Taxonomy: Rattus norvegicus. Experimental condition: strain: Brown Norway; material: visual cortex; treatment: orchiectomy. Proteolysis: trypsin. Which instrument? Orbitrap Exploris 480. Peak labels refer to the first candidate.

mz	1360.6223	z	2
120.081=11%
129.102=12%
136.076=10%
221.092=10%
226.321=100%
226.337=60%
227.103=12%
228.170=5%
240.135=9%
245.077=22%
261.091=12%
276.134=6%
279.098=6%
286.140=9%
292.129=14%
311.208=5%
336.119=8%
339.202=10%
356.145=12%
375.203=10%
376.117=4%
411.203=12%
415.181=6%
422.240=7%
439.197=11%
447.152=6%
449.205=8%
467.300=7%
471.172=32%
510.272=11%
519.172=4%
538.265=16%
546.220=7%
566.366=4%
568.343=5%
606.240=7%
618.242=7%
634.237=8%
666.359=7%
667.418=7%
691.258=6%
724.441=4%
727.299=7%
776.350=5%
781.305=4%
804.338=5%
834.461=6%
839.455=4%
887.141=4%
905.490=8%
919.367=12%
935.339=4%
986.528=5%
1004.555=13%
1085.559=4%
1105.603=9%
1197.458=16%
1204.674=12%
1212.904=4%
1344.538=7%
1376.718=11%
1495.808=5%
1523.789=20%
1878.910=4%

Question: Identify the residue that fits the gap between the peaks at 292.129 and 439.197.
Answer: The interval measures 147.068 and matches phenylalanine (F), residue mass 147.068.

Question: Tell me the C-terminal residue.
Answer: Methionine [M].

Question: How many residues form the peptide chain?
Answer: Its length is 25 residues.

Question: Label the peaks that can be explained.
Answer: 120.081 (immonium F) | 136.076 (immonium Y) | 221.092 (b2) | 240.135 (internal PAA) | 261.091 (y2-H2O) | 276.134 (internal GAF) | 279.098 (y2) | 286.140 (internal GLD) | 292.129 (b3) | 336.119 (internal DYG) | 339.202 (internal PAAV) | 356.145 (internal PEE) | 375.203 (internal GAFV) | 376.117 (y3-H2O) | 411.203 (a4) | 415.181 (internal GLDE) | 439.197 (b4) | 449.205 (internal DYGL) | 471.172 (internal PEED) | 510.272 (a5) | 538.265 (b5) | 546.220 (y5-H2O) | 634.237 (internal PEEDY) | 666.359 (b6) | 691.258 (internal PEEDYG) | 727.299 (y6) | 905.490 (b9) | 1004.555 (b10) | 1105.603 (b11) | 1197.458 (y10) | 1204.674 (b12) | 1344.538 (y11) | 1376.718 (b14) | 1523.789 (b15) | 1878.910 (b18)

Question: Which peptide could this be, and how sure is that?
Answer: YGAFVKPAAVTVGDFPEEDYGLDEM - high